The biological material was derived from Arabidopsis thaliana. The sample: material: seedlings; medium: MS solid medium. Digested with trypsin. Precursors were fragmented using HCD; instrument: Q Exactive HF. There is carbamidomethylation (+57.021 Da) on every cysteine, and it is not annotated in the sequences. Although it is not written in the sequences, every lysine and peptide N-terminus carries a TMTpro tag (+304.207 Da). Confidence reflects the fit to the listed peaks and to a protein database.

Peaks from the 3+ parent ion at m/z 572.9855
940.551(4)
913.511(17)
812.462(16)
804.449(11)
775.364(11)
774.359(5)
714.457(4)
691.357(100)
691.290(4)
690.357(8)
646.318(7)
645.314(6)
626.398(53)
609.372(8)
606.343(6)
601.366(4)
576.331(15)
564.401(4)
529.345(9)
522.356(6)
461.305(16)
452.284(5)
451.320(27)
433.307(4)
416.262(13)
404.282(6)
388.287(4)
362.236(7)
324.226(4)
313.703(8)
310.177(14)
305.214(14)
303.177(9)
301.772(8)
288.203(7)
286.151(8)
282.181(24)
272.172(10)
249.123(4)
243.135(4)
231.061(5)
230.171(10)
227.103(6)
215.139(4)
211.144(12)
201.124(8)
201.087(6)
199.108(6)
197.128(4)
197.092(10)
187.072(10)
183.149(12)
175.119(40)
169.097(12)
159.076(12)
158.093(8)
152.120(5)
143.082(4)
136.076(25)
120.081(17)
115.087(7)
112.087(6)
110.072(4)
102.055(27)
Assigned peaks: 175.119: y1 +R, 303.177: y2 +Q, 416.262: y3 +I, 529.345: y4 +L, 626.398: y5 +P, 313.703: y5^2, 812.462: y7 +GE, 913.511: y8 +T, 362.236: b1 +G, 461.305: b2 +V, 576.331: b3 +D, 691.357: b4 +D, 804.449: b5 +I, 158.093: y1-NH3, 286.151: y2-NH3, 609.372: y5-NH3, 433.307: a2, 159.076: int(TG), 183.149: int(PL-CO), 187.072: int(GE), 197.128: int(IT-H2O), 199.108: int(EP-CO), 211.144: int(PL), 215.139: int(IT), 227.103: int(EP), 231.061: int(DD), 324.226: int(PLI), 452.284: int(PLIQ), 102.055: imm(E), 112.087: imm(R-NH3), 305.214: tag ion
Peptide call: GVDDITGEPLIQR
Certainty: probable
Mass error: -1.9 ppm
Intensity explained: 62%
Bond coverage: 11 of 12
Residues the ladder does not order: G7-E8